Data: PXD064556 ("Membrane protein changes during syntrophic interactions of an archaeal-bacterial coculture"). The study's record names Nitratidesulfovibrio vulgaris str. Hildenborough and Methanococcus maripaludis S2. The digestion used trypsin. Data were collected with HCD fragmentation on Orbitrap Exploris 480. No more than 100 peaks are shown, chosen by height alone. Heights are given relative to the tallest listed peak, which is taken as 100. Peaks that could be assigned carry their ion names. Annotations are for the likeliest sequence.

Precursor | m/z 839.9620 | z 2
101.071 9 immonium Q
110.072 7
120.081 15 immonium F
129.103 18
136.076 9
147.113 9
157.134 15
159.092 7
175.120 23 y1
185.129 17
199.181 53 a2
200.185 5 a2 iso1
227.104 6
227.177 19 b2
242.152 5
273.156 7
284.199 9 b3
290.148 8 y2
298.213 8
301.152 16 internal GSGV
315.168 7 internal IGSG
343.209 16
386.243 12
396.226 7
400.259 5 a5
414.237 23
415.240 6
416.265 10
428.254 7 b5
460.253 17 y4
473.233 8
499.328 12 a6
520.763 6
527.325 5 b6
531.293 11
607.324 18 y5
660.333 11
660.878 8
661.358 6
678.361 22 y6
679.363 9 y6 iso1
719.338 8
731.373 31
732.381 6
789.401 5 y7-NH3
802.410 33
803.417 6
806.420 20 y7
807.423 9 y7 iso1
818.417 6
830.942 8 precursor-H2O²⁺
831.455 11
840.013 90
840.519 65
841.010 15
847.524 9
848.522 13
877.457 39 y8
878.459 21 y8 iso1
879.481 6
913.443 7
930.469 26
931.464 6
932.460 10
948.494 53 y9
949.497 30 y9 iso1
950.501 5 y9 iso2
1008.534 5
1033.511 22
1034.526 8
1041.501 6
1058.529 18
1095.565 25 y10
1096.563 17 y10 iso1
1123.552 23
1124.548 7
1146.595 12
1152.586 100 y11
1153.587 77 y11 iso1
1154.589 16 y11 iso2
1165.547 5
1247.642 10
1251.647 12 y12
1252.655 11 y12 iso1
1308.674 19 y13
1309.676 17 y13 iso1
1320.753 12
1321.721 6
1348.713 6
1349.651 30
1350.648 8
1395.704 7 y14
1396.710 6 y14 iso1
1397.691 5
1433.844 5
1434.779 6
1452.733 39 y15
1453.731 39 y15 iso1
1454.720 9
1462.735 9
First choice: IIGSGVGFAAQAFGIDR
Reliability: 90%
Mods: none | Matched intensity: 51% | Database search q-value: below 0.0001 | Source protein: Aldehyde:ferredoxin oxidoreductase, tungsten-containing (aor, Q72CV4) | Residues: 393-409 | Organism: Nitratidesulfovibrio vulgaris | Precursor neutral mass: 1677.909 Da
Probably mixed in: ALLALMEHEDPEIQQAAEDAVAR, 3+, precursor 840.75. Ions: b2 185.13, b3 298.21, y4 416.27, y5 531.29, y6 660.33, y7 731.37, y8 802.41, b8 879.48, y9 930.47, y10 1058.53, b10 1123.55, b12 1349.65, b13 1462.74